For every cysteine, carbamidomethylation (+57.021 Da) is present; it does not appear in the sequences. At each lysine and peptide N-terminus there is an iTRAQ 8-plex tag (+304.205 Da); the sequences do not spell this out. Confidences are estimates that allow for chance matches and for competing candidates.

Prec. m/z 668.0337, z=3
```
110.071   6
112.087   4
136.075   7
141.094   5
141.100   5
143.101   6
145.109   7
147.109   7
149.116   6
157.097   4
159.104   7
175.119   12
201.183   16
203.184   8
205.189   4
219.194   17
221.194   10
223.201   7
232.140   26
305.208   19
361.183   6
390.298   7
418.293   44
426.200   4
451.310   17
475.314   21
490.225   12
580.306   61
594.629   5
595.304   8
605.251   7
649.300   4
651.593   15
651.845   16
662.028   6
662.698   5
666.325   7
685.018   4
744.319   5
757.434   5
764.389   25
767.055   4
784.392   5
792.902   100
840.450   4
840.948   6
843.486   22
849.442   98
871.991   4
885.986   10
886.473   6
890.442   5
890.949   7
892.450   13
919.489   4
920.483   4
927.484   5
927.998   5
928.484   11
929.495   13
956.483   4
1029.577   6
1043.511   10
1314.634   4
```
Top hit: IGPVGDVSLVRDEEGR (99%)
PTMs: only the fixed ones | Mass error: -0.3 ppm | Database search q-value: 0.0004 | Precursor neutral mass: 2001.079 Da
Annotation:
```
110.071   6 (none)
112.087   4 (imm. R-NH3)
136.075   7 (none)
141.094   5 (none)
141.100   5 (none)
143.101   6 (none)
145.109   7 (none)
147.109   7 (none)
149.116   6 (none)
157.097   4 (internal VG)
159.104   7 (none)
175.119   12 (y1)
201.183   16 (none)
203.184   8 (none)
205.189   4 (none)
219.194   17 (none)
221.194   10 (none)
223.201   7 (none)
232.140   26 (y2)
305.208   19 (none)
361.183   6 (y3)
390.298   7 (a1)
418.293   44 (b1)
426.200   4 (none)
451.310   17 (none)
475.314   21 (b2)
490.225   12 (y4)
580.306   61 (y10 2+)
594.629   5 (none)
595.304   8 (none)
605.251   7 (y5)
649.300   4 (none)
651.593   15 (none)
651.845   16 (none)
662.028   6 (precursor-H2O 3+)
662.698   5 (none)
666.325   7 (y12 2+)
685.018   4 (none)
744.319   5 (y6-NH3)
757.434   5 (none)
764.389   25 (y14 2+)
767.055   4 (none)
784.392   5 (y15-NH3 2+)
792.902   100 (y15 2+)
840.450   4 (none)
840.948   6 (none)
843.486   22 (b6)
849.442   98 (none)
871.991   4 (none)
885.986   10 (b14 2+)
886.473   6 (none)
890.442   5 (none)
890.949   7 (none)
892.450   13 (none)
919.489   4 (none)
920.483   4 (none)
927.484   5 (none)
927.998   5 (none)
928.484   11 (none)
929.495   13 (none)
956.483   4 (y8-NH3)
1029.577   6 (b8)
1043.511   10 (y9-NH3)
1314.634   4 (y12-NH3)
```

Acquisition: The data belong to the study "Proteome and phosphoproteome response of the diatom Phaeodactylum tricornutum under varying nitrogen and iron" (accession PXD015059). The sample under study is from Phaeodactylum tricornutum. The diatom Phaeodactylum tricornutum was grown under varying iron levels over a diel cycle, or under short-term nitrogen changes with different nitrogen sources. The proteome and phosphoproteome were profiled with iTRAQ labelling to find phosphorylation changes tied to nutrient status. Sample details: material: cells. Digestion protease: trypsin. The mass spectrometer was LTQ Orbitrap Velos.